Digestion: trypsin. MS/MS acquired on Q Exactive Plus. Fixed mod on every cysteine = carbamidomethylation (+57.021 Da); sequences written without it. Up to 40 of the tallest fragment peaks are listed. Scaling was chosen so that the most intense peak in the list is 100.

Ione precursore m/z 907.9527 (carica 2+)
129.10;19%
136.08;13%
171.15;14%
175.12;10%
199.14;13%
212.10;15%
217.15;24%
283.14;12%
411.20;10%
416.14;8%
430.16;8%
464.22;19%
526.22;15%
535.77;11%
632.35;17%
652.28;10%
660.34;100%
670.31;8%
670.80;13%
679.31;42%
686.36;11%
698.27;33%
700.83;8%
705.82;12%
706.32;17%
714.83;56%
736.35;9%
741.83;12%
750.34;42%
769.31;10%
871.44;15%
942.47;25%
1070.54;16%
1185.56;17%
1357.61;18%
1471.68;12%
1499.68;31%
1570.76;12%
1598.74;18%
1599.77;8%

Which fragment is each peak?
217.15  y2 +VV
464.22  b4
660.34  b6 +PV
871.44  b8 +PN
942.47  b9 +A
1070.54  b10 +Q
535.77  b10(2+)
1185.56  b11 +D
1357.61  b13 +GD
679.31  b13(2+)
714.83  b14(2+) +A
1499.68  b15 +A
750.34  b15(2+)
1598.74  b16 +V
199.14  y2-H2O
670.80  b13-NH3(2+)
705.82  b14-H2O(2+)
706.32  b14-NH3(2+)
741.83  b15-NH3(2+)
632.35  a6
1471.68  a15
1570.76  a16
212.10  PN internal
283.14  PNA internal
411.20  PNAQ internal
416.14  QDGD internal
526.22  PNAQD internal
136.08  imm Y

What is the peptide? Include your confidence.
SGYRPVPNAQDGDAAVVV
How sure: 0.99

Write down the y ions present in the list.
y2.

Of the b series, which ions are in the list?
b4, b6, b8, b9, b10, b11, b13, b14, b15 and b16.

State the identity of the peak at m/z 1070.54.
You are looking at b10 at m/z 1070.54, which corresponds to the first 10 residues (SGYRPVPNAQ), charge 1+.

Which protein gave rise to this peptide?
Uncharacterized protein (PTTT1_LOCUS16261, A0A8J9S304), residues 356 to 373.